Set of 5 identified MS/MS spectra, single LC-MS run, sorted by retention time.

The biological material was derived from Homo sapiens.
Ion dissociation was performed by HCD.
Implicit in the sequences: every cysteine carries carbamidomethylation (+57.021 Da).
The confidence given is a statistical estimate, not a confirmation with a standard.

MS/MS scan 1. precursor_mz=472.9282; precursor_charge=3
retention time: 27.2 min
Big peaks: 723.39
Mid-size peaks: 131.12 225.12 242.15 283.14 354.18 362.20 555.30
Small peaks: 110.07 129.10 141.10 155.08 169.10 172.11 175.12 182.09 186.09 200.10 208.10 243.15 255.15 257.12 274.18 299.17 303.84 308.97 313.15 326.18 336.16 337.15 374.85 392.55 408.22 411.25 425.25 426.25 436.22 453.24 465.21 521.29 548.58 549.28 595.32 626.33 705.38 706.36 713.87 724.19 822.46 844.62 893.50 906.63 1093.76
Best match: LQPGQAVPAGSHVR
Reliability: very strong
Precursor error: -0.4 ppm
Explained intensity: 77%
Neutral mass: 1415.763 Da
Assigned peaks: 110.07 -> imm. H, 141.10 -> int. PA-CO, 155.08 -> int. PG, 169.10 -> int. PA, 172.11 -> int. QA-CO, 175.12 -> y1+, 186.09 -> int. GQ, 200.10 -> int. QA, 225.12 -> b2-NH3+, 242.15 -> b2+, 257.12 -> int. GQA, 274.18 -> y2+, 283.14 -> int. QPG, 299.17 -> int. QAV, 313.15 -> int. PAGS, 354.18 -> int. PGQA, 362.20 -> y7++, 392.55 -> y12+++, 411.25 -> y3+, 453.24 -> int. PGQAV, 549.28 -> int. PAGSHV, 555.30 -> y5+, 595.32 -> b6+, 626.33 -> y6+, 705.38 -> y7-H2O+, 706.36 -> y7-NH3+, 723.39 -> y7+, 822.46 -> y8+, 893.50 -> y9+

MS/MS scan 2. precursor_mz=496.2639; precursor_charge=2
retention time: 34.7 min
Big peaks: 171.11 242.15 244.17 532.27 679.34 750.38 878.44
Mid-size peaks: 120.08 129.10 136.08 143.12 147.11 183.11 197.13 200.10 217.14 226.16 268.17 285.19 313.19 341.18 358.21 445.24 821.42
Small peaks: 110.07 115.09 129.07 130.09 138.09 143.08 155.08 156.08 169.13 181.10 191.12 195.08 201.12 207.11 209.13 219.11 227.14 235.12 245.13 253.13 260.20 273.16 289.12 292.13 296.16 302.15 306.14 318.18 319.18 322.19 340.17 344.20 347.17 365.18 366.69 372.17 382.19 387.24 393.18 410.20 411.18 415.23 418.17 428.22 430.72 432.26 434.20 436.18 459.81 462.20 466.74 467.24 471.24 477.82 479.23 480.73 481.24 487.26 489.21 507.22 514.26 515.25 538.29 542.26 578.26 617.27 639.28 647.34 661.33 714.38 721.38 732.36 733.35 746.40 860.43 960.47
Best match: LGAAFSSNPK
Reliability: very strong
Precursor error: -0.2 ppm
Explained intensity: 76%
Neutral mass: 990.513 Da
Assigned peaks: 115.09 -> int. AA-CO, 120.08 -> imm. F, 129.07 -> int. GA, 129.10 -> y1-H2O+, 130.09 -> y1-NH3+, 143.08 -> int. AA, 143.12 -> a2+, 147.11 -> y1+, 171.11 -> b2+, 191.12 -> int. AF-CO, 200.10 -> int. GAA, 219.11 -> int. AF, 226.16 -> y2-H2O+, 227.14 -> y2-NH3+, 242.15 -> b3+, 244.17 -> y2+, 285.19 -> a4+, 289.12 -> int. SSN, 306.14 -> int. AFS, 313.19 -> b4+, 340.17 -> y6++, 341.18 -> y3-NH3+, 347.17 -> int. GAAF, 358.21 -> y3+, 366.69 -> y7-H2O++, 393.18 -> int. AFSS, 428.22 -> y4-NH3+, 430.72 -> y9-H2O++, 436.18 -> int. FSSN, 445.24 -> y4+, 487.26 -> parent-H2O++, 514.26 -> y5-H2O+, 515.25 -> y5-NH3+, 532.27 -> y5+, 661.33 -> y6-H2O+, 679.34 -> y6+, 732.36 -> y7-H2O+, 733.35 -> y7-NH3+, 750.38 -> y7+, 821.42 -> y8+, 860.43 -> y9-H2O+, 878.44 -> y9+

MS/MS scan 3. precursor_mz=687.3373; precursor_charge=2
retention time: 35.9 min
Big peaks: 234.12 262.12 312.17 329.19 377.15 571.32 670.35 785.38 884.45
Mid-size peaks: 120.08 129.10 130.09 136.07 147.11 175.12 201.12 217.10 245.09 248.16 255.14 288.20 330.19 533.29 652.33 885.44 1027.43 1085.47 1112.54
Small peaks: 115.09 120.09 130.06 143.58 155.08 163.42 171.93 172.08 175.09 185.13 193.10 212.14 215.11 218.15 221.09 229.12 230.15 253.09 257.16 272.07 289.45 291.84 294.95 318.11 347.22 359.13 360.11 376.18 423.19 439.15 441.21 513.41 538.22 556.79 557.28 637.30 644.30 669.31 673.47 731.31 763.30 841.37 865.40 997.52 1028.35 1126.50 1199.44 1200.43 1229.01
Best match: NFDIVDHGEVTK
Reliability: very strong
Precursor error: -1.6 ppm
Explained intensity: 54%
Neutral mass: 1372.660 Da
Assigned peaks: 120.08 -> imm. F, 129.10 -> y1-H2O+, 130.09 -> y1-NH3+, 147.11 -> y1+, 201.12 -> int. VT, 229.12 -> int. DI, 230.15 -> y2-H2O+, 234.12 -> a2+, 245.09 -> b2-NH3+, 248.16 -> y2+, 253.09 -> int. DH, 262.12 -> b2+, 347.22 -> y3+, 359.13 -> b3-H2O+, 360.11 -> b3-NH3+, 377.15 -> b3+, 423.19 -> int. HGEV, 439.15 -> int. DHGE, 533.29 -> y5+, 556.79 -> y10++, 652.33 -> y6-H2O+, 670.35 -> y6+, 785.38 -> y7+, 841.37 -> b7+, 884.45 -> y8+, 997.52 -> y9+, 1027.43 -> b9+, 1112.54 -> y10+, 1126.50 -> b10+

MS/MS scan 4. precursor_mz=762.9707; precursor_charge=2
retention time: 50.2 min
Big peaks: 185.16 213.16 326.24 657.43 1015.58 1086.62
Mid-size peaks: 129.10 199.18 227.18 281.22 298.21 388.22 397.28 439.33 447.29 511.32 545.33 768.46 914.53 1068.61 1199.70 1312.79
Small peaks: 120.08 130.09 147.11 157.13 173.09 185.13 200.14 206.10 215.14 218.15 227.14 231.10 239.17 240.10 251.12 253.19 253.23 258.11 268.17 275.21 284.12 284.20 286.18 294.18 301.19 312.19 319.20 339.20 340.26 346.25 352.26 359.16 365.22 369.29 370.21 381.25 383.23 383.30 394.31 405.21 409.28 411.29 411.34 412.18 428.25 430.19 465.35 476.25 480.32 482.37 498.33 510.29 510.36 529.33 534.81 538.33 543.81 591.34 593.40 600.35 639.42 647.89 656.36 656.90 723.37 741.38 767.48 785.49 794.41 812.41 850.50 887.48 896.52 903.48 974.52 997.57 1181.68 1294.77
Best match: LVILATEQPLTAKK
Reliability: very strong
Precursor error: -1.2 ppm
Explained intensity: 81%
Neutral mass: 1523.927 Da
Assigned peaks: 129.10 -> y1-H2O+, 130.09 -> y1-NH3+, 147.11 -> y1+, 157.13 -> int. LA-CO, 173.09 -> int. AT, 185.13 -> int. LA, 185.16 -> a2+, 199.18 -> int. IL-CO, 200.14 -> int. AK, 213.16 -> b2+, 215.14 -> int. LT, 227.18 -> int. IL, 231.10 -> int. TE, 240.10 -> int. EQ-H2O, 258.11 -> int. EQ, 268.17 -> int. LAT-H2O, 275.21 -> y2+, 286.18 -> int. LAT, 294.18 -> int. PLT-H2O, 298.21 -> int. ILA, 301.19 -> int. TAK, 312.19 -> int. PLT, 326.24 -> b3+, 339.20 -> int. QPL, 346.25 -> y3+, 359.16 -> int. TEQ, 383.23 -> int. PLTA, 397.28 -> int. VILA, 430.19 -> int. ATEQ, 439.33 -> b4+, 447.29 -> y4+, 482.37 -> a5+, 510.36 -> b5+, 511.32 -> int. PLTAK, 534.81 -> y10-H2O++, 543.81 -> y10++, 591.34 -> y11-H2O++, 593.40 -> b6-H2O+, 600.35 -> y11++, 639.42 -> y6-H2O+, 647.89 -> y12-H2O++, 656.90 -> y12++, 657.43 -> y6+, 767.48 -> y7-H2O+, 768.46 -> y7-NH3+, 785.49 -> y7+, 850.50 -> b8-H2O+, 896.52 -> y8-H2O+, 914.53 -> y8+, 997.57 -> y9-H2O+, 1015.58 -> y9+, 1068.61 -> y10-H2O+, 1086.62 -> y10+, 1181.68 -> y11-H2O+, 1199.70 -> y11+, 1294.77 -> y12-H2O+, 1312.79 -> y12+

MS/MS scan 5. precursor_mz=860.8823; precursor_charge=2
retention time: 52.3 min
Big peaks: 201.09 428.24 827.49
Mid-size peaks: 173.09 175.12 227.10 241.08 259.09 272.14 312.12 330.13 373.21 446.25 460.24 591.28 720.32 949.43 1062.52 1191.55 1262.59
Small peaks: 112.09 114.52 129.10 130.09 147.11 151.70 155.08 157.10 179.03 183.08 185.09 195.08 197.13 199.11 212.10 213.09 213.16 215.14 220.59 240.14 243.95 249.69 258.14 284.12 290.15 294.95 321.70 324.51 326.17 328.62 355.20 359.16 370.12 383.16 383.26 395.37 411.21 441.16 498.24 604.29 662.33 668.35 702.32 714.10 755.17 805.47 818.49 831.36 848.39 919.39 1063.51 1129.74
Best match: AEEEAELTQEMSPEK
Reliability: very strong
Precursor error: -0.5 ppm
Explained intensity: 54%
Neutral mass: 1719.750 Da
Assigned peaks: 129.10 -> y1-H2O+, 130.09 -> y1-NH3+, 147.11 -> y1+, 157.10 -> int. SP-CO, 173.09 -> a2+, 183.08 -> b2-H2O+, 185.09 -> int. SP, 197.13 -> int. LT-H2O, 199.11 -> int. PE-CO, 201.09 -> b2+, 215.14 -> int. LT, 227.10 -> int. PE, 241.08 -> int. EE-H2O, 258.14 -> y2-H2O+, 259.09 -> int. EE, 312.12 -> b3-H2O+, 330.13 -> b3+, 355.20 -> y3-H2O+, 359.16 -> int. TQE, 373.21 -> y3+, 441.16 -> b4-H2O+, 460.24 -> y4+, 591.28 -> y5+, 720.32 -> y6+, 848.39 -> y7+, 949.43 -> y8+, 1062.52 -> y9+, 1191.55 -> y10+, 1262.59 -> y11+